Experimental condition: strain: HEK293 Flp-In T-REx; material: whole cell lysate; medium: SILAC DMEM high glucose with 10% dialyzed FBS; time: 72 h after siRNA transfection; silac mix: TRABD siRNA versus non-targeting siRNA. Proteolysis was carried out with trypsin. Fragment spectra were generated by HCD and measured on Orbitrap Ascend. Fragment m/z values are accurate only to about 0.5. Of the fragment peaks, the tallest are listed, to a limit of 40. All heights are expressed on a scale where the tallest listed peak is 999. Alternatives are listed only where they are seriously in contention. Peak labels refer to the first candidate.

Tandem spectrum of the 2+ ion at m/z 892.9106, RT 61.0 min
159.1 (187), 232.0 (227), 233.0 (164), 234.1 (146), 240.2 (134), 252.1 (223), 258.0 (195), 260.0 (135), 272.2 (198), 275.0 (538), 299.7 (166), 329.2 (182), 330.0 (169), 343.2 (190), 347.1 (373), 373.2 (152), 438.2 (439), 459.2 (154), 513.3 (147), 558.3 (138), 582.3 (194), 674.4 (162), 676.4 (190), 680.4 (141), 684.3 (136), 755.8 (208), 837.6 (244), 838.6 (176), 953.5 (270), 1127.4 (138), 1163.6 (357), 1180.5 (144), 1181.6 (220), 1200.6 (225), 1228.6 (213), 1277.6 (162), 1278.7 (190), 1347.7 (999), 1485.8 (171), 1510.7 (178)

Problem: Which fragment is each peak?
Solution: [(252.1, "y(2)"), (513.3, "y(4)"), (676.4, "y(5)"), (953.5, "y(7)"), (1163.6, "y(9)"), (582.3, "y(9)(2+)"), (1347.7, "y(11)"), (674.4, "y(11)(2+)"), (1510.7, "y(12)"), (275.0, "b(2)"), (438.2, "b(3)"), (258.0, "b(2)-17")]

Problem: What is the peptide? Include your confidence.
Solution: NC(cam)YPSPLNYYNFPK(+8) [99%]